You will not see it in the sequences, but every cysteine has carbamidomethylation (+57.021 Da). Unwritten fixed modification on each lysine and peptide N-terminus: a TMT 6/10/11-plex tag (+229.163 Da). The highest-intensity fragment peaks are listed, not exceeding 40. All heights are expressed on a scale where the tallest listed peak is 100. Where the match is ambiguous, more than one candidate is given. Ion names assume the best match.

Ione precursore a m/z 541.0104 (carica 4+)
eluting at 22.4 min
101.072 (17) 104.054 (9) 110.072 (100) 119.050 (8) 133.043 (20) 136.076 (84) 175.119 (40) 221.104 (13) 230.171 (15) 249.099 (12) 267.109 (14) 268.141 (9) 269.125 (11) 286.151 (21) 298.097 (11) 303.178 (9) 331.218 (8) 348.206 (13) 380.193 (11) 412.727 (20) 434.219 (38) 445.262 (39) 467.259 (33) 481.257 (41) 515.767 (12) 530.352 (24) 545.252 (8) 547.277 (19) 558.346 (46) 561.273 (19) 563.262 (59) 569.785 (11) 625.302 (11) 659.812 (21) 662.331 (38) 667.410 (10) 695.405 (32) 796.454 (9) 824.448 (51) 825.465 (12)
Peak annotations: [(175.119, "y1"), (303.178, "y2"), (434.219, "y3"), (563.262, "y4"), (662.331, "y5"), (331.218, "b1"), (445.262, "b2"), (558.346, "b3"), (695.405, "b4"), (348.206, "b4++"), (824.448, "b5"), (412.727, "b5++"), (481.257, "b6++"), (561.273, "b7++"), (625.302, "b8++"), (286.151, "y2-NH3"), (545.252, "y4-H2O"), (659.812, "b9-H2O++"), (530.352, "a3"), (667.410, "a4"), (796.454, "a5"), (249.099, "int. HE-H2O"), (267.109, "int. HE"), (298.097, "int. HC"), (380.193, "int. IHE"), (101.072, "imm(Q)"), (104.054, "imm(M)"), (110.072, "imm(H)"), (133.043, "imm(C(cam))"), (136.076, "imm(Y)"), (230.171, "whole tag")]
Possible sequences: {"TNIHEHCQSYVEMQR": 0.99}
Modifications: only the fixed ones
Theoretical neutral mass: 2160.0043 Da
Matched intensity: 87%
Cleavages seen: 13 of 14
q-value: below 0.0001
Source protein: SH3 and cysteine-rich domain-containing protein 3 (Stac3, Q8BZ71)
Location: 124-138
Species: Mus musculus
Measured neutral mass: 2160.012 Da

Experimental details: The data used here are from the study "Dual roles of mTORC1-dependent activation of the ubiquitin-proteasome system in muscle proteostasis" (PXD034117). Sample species: Mus musculus. Recorded for this sample: material: skeletal muscle. The enzyme used for digestion was trypsin. Run on Q Exactive HF.